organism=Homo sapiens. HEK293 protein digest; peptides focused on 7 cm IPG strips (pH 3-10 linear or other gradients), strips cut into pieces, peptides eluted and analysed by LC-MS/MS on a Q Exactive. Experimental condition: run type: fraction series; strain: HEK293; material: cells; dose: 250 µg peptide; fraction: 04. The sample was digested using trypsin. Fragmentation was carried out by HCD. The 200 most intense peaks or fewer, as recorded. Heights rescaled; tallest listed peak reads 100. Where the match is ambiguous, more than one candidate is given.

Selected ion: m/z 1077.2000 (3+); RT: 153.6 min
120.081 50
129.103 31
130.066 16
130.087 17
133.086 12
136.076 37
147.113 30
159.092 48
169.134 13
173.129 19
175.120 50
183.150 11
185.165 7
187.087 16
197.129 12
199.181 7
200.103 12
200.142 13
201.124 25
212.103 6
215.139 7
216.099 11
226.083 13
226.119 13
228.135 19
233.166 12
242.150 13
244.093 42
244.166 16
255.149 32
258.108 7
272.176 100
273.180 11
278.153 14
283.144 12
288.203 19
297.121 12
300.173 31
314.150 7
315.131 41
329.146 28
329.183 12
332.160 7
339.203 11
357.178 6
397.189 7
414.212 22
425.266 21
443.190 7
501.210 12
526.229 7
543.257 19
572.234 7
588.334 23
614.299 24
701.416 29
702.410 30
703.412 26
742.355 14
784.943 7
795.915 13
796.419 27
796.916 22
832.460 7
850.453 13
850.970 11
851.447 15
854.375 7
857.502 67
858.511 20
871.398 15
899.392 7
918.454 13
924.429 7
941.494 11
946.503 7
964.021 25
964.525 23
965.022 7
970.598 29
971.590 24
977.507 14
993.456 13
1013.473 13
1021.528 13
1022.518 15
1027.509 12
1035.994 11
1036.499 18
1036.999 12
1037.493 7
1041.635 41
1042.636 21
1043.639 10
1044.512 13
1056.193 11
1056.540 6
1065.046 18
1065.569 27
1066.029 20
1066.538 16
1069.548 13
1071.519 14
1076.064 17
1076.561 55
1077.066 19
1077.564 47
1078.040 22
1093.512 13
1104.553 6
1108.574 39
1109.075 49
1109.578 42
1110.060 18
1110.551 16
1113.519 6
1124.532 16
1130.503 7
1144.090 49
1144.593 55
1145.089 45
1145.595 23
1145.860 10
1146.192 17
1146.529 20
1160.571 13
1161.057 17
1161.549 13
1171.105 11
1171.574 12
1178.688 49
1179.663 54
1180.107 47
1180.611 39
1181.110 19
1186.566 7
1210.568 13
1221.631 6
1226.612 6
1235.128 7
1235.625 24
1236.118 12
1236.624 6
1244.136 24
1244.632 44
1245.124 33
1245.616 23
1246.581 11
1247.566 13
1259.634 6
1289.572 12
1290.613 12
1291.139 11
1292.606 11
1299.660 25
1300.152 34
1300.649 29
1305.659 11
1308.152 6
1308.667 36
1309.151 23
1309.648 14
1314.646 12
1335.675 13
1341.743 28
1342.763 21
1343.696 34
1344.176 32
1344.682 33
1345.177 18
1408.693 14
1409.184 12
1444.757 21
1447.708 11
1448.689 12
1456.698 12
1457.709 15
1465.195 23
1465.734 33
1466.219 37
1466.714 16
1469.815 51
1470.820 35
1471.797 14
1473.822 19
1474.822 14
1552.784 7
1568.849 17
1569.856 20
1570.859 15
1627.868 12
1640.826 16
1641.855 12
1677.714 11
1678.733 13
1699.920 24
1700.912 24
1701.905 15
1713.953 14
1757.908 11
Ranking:
  WINEAQEAASSDNIMVQYHALGVLYHLR picked at isotope +1 (good, 85%)
Elemental formula: C144H218N40O43S
Monoisotopic mass: 3227.5822 Da
Matched intensity: 49%
Protein: Coatomer subunit gamma-2 (COPG2, Q9UBF2)
Precursor neutral mass: 3228.578 Da (M+1 peak)
Ions assigned: 272.176 (a2) | 857.502 (y7) | 1144.593 (y20(2+) M+1) | 1469.815 (y12) | 175.120 (y1) | 1178.688 (y10) | 1144.090 (y20(2+)) | 1109.075 (y19(2+) M+1) | 159.092 (immonium W) | 1145.089 (y20(2+) M+2) | 1244.632 (y22(2+) M+1) | 1109.578 (y19(2+) M+2) | 244.093 (NE internal) | 315.131 (NEA internal) | 1041.635 (y9) | 1108.574 (y19(2+)) | 136.076 (immonium Y) | 1470.820 (y12 M+1) | 1343.696 (y24(2+)) | 1300.152 (y23-NH3(2+) M+1) | 1245.124 (y22(2+) M+2) | 300.173 (b2) | 701.416 (y5) | 970.598 (y8) | 1300.649 (y23-NH3(2+) M+2) | 1341.743 (y11) | 329.146 (EAQ internal) | 964.021 (y16(2+)) | 1299.660 (y23-NH3(2+)) | 1244.136 (y22(2+)) | 1700.912 (y14 M+1) | 614.299 (b5) | 1235.625 (y22-NH3(2+)) | 1699.920 (y14) | 1145.595 (y20(2+) M+3) | 1465.195 (y26(2+)) | 1245.616 (y22(2+) M+3) | 588.334 (y4) | 964.525 (y16(2+) M+1) | 414.212 (b3) | 425.266 (y3) | 1042.636 (y9 M+1) | 1569.856 (y13 M+1) | 858.511 (y7 M+1) | 543.257 (b4) | 288.203 (y2) | 228.135 (IN internal) | 1065.046 (y18(2+)) | 1568.849 (y13) | 871.398 (b7) | 1570.859 (y13 M+2) | 1701.905 (y14 M+2) | 742.355 (b6) | 1013.473 (b9) | 242.150 (ALG internal) | 1021.528 (y17(2+)) | 226.083 (NE-H2O internal) | 850.453 (y14(2+)) | 200.142 (IN-CO internal) | 200.103 (AQ internal) | 1456.698 (y26-NH3(2+)) | 297.121 (NEA-H2O internal) | 1236.118 (y22-NH3(2+) M+1) | 216.099 (NE-CO internal) | 1171.105 (y21-NH3(2+)) | 273.180 (a2 M+1) | 1043.639 (y9 M+2) | 443.190 (NEAQ internal) | 965.022 (y16(2+) M+2) | 924.429 (b8-H2O) | 1235.128 (y22-H2O(2+)) | 1186.566 (b21(2+)) | 397.189 (b3-NH3) | 854.375 (b7-NH3) | 784.943 (y13(2+)) | 526.229 (b4-NH3) | 258.108 (QE internal) | 357.178 (INE internal) | 1236.624 (y22-NH3(2+) M+2) | 1308.152 (y23(2+))